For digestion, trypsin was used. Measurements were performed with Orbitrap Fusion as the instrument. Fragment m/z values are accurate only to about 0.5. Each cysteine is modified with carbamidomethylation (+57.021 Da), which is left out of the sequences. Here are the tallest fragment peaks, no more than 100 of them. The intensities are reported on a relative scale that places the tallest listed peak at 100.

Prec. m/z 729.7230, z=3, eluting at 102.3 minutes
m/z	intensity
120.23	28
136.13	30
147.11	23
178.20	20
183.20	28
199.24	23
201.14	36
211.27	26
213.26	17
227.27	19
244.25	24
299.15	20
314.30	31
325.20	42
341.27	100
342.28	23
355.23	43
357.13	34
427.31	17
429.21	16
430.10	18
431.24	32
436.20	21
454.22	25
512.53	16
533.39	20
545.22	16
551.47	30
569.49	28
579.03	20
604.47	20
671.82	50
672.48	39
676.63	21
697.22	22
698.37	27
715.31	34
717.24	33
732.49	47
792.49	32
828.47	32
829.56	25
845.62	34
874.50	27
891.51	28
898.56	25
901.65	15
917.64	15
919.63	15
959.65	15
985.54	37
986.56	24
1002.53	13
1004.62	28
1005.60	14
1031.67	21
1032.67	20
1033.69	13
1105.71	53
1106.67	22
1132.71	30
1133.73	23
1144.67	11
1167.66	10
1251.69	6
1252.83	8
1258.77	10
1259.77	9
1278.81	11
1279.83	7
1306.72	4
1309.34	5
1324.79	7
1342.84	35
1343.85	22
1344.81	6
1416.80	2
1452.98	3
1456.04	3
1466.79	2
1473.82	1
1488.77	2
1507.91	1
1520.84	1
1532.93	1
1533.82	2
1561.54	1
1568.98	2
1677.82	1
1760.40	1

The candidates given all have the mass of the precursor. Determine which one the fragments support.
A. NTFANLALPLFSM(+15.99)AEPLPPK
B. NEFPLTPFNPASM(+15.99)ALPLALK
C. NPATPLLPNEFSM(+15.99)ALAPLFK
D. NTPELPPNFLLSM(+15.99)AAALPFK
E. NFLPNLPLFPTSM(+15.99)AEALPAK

NTFANLALPLFSM(+15.99)AEPLPPK, labeled A. Matched b and y fragment ions: 15 for A, 5 for B, 2 for C, 4 for D and 4 for E.

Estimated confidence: 0.99
What each peak is: 147.11 y1 | 244.25 y2 | 341.27 y3 | 551.47 y5 | 898.56 y8 | 985.54 y9 | 1132.71 y10 | 1342.84 y12 | 671.82 y12²⁺ | 1456.04 y13 | 732.49 b7 | 845.62 b8 | 1507.91 b14 | 227.27 y2-NH3 | 533.39 y5-H2O | 1324.79 y12-H2O | 199.24 b2-NH3 | 120.23 imm F | 1133.73 y10 iso1 | 1343.85 y12 iso1